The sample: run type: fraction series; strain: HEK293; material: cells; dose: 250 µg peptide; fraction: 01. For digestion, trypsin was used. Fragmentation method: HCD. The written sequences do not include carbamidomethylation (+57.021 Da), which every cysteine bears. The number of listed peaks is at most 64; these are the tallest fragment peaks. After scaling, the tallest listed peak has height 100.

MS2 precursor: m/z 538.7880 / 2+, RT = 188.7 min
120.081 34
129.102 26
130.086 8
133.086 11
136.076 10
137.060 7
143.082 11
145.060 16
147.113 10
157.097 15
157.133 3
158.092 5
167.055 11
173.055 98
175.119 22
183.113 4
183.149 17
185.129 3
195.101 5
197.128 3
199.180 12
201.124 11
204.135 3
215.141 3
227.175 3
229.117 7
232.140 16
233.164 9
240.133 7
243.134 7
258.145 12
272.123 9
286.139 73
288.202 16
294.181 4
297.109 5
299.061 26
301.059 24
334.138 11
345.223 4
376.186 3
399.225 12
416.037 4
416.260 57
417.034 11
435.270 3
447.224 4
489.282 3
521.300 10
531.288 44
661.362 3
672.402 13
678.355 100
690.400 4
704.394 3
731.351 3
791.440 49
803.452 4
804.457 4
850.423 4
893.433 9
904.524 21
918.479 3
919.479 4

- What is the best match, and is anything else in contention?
  [Carbamyl]-ELLFDAIGR
Confidence: 99%

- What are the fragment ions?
  120.081: F immonium
145.060: a_1
157.133: internal-AI-CO
158.092: y_1-NH3
173.055: b_1
175.119: y_1
185.129: internal-AI
199.180: internal-LL-CO
227.175: internal-LL
232.140: y_2
258.145: a_2
286.139: b_2
334.138: internal-FDA
345.223: y_3
376.186: internal-LFD
399.225: b_3
416.260: y_4
447.224: internal-LFDA
531.288: y_5
678.355: y_6
791.440: y_7
904.524: y_8

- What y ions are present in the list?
  y1, y2, y3, y4, y5, y6, y7 and y8.

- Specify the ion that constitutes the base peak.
  The peak at m/z 678.355 is the ion y_6, which here means the last 6 residues (FDAIGR), charge 1+.

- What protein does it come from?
  DEP domain-containing protein 7 (DEPDC7, Q96QD5), residues 300 to 308.